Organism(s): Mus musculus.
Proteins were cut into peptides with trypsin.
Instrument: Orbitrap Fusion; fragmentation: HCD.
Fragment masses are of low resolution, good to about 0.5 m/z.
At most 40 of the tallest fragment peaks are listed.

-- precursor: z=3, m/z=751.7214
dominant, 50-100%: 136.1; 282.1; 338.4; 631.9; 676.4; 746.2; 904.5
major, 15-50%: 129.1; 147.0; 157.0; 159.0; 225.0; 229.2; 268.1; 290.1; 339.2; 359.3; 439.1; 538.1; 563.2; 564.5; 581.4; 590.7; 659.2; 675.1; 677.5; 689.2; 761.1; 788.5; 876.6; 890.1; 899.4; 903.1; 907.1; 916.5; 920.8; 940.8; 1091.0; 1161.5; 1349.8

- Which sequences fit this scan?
  HSLPQLLDSTGTSQEYHIVK
Estimated confidence: 0.99
Also possible: none in contention

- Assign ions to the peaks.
  147.0  y1
359.3  y3
659.2  y5
788.5  y6
916.5  y7
1161.5  y10
581.4  y10^2
631.9  y11^2
1349.8  y12
675.1  y12^2
564.5  y15^3
225.0  b2
563.2  b5
282.1  b5^2
676.4  b6
904.5  b8
129.1  y1-18
229.2  y2-17
538.1  b10-18^2 or b10-17^2
136.1  Imm-Y
677.5  b6 isotope

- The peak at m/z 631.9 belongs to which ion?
  The ion observed at m/z 631.9 is y11^2. It represents the last 11 residues (TGTSQEYHIVK), charge 2+.

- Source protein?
  PDZ domain-containing protein 2 (Pdzd2, E9Q1M1), residues 544 to 563.

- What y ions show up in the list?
  y1, y3, y5, y6, y7, y10, y11, y12 and y15.

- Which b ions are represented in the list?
  b2, b5, b6 and b8.